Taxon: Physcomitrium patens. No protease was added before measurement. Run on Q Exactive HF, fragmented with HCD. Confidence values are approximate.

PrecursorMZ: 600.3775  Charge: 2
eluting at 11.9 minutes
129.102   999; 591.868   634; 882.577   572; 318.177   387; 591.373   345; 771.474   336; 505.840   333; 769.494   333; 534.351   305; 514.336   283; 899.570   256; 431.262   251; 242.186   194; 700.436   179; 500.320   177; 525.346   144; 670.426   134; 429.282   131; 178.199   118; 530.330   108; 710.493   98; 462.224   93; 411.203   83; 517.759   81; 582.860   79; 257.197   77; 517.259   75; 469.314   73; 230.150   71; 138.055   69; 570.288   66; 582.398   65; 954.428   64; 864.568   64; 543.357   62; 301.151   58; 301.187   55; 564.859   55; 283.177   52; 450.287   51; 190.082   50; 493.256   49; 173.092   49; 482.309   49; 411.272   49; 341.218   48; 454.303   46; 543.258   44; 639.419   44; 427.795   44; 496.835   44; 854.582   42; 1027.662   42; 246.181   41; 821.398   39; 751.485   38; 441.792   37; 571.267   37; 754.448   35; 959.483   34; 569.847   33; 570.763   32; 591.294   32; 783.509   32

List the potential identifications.
ATKKAVAVLKGN
Posterior probability: 0.99

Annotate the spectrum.
591.87 = parent-17^2+, 882.58 = b9, 318.18 = y3, 591.37 = parent-18^2+, 771.47 = y8, 505.84 = b10^2+, 769.49 = b8, 534.35 = b11^2+, 514.34 = y10^2+, 899.57 = y9, 431.26 = y4, 242.19 = internal LK, 700.44 = y7, 500.32 = b5, 525.35 = b11-18^2+, 670.43 = b7, 429.28 = b4, 530.33 = y5, 257.20 = internal KK, 230.15 = internal TK, 864.57 = b9-18, 301.15 = y3-17, 301.19 = b3, 564.86 = y11^2+, 283.18 = b3-18, 450.29 = y9^2+, 190.08 = y2, 173.09 = b2, 482.31 = b5-18, 411.27 = b4-18, 341.22 = internal AVAV, 496.84 = b10-18^2+, 854.58 = a9, 1027.66 = y10, 751.49 = b8-18, 441.79 = b9^2+, 754.45 = y8-17

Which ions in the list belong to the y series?
y2, y3, y4, y5, y7, y8, y9, y10 and y11.